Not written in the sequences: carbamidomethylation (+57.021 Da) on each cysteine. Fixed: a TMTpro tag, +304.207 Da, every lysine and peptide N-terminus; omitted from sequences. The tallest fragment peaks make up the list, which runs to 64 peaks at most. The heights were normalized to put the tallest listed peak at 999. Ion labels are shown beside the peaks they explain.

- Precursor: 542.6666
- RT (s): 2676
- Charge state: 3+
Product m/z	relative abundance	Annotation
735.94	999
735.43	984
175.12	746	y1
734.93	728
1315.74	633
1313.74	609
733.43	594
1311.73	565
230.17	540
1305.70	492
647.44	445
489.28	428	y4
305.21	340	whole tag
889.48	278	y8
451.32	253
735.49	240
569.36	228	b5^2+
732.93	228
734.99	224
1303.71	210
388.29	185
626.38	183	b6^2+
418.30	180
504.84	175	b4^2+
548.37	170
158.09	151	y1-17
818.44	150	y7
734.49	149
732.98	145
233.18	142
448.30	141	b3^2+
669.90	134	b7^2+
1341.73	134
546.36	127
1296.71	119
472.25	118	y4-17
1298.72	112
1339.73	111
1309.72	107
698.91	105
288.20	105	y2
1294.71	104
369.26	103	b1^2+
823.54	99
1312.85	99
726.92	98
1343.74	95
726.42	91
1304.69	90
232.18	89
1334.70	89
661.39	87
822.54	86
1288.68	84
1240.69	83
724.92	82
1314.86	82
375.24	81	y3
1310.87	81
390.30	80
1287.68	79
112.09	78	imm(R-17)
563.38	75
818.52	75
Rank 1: KASLENSLR
Conf.: 99%
Modified residues: only the fixed ones | Chemical formula: C58[13C]14H126N16[15N]4O21 | Calculated mass: 1624.9757 Da | Precursor error: +1.4 ppm | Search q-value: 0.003 | Termini: one end was not made by the enzyme | Order taken from the database: none

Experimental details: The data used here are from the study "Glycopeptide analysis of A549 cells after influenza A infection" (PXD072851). Experimental condition: organism: Homo sapiens; influenza A virus; strain: A549; material: cells; fraction: F13. Peptides were produced with trypsin as the protease. Fragmented by HCD.